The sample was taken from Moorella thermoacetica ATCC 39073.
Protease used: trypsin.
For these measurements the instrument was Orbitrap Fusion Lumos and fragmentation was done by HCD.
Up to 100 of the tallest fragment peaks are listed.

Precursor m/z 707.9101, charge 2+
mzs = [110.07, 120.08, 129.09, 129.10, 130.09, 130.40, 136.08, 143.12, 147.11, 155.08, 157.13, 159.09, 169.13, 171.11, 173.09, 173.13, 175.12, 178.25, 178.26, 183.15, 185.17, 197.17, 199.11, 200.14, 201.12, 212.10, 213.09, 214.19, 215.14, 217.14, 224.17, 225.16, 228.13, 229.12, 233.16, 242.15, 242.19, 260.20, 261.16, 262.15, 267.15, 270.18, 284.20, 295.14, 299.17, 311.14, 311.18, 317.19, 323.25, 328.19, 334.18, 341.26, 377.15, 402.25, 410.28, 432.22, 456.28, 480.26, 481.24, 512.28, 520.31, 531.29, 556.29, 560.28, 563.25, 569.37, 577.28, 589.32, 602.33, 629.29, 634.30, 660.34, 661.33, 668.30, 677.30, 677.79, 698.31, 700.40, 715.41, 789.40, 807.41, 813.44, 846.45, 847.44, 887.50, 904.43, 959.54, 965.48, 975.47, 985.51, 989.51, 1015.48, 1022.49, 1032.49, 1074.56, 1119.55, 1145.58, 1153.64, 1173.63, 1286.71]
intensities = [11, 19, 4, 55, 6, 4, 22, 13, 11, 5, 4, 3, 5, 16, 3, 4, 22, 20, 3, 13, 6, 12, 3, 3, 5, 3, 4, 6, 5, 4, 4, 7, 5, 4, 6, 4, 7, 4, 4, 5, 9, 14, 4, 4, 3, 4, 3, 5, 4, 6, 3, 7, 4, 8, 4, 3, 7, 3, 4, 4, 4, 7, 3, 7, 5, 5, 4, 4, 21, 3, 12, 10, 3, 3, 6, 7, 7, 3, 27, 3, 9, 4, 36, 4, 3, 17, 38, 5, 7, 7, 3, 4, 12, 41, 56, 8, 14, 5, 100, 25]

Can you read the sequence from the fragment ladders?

The precursor has m/z 707.9101 and charge 2+, which gives a neutral mass of 1413.806 Da.

From the C-terminus, the y series, with water plus one proton (19.018) as its origin:
y1 175.12: +156.10 = R
y3 402.25: +227.13 = perhaps A + R, or L/I + N, or Q + V (order unknown)
y4 531.29: +129.04 = E
y5 602.33: +71.04 = A
y6 715.41: +113.08 = L/I
y7 846.45: +131.04 = M
y8 959.54: +113.09 = L/I
y9 1074.56: +115.02 = D
y10 1173.63: +99.07 = V
y11 1286.71: +113.08 = L/I
From the final y ion to the whole peptide (MH+): 128.10 = K

From the N-terminus, the b series, with one proton (1.007) as its origin:
b2 242.19: +241.18 = perhaps K + L/I (order unknown)
b3 341.26: +99.07 = V
b4 456.28: +115.02 = D
b6 700.40: +244.12 = perhaps F + P, or L/I + M (order unknown)

Together the steps give KLVDLMLAE[227.13 Da]R, with each open stretch written as its mass. I and L are not distinguished.

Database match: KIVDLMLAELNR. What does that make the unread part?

227.13: LN, 227.127 by calculation
Total: 1413.801 Da calculated, 1413.806 Da from the precursor.

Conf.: 99%
Interpreted peaks:
y1 175.12
a2 214.19
b2-H2O 224.17
b2-NH3 225.16
b2 242.19
b3-H2O 323.25
internal-IVD 328.19
b3 341.26
y3 402.25
b4 456.28
y4 531.29
y5 602.33
b6 700.40
y6 715.41
y7 846.45
y8 959.54
y9 1074.56
y10 1173.63
y11 1286.71
Another precursor seems to contribute: VAVIGAGNVAMDAAR (2+, m/z 707.88): b2 171.11, b3 270.18, y3 317.19, y4 432.22, y6 634.30, y9 904.43, y10 975.47, y11 1032.49, y12 1145.58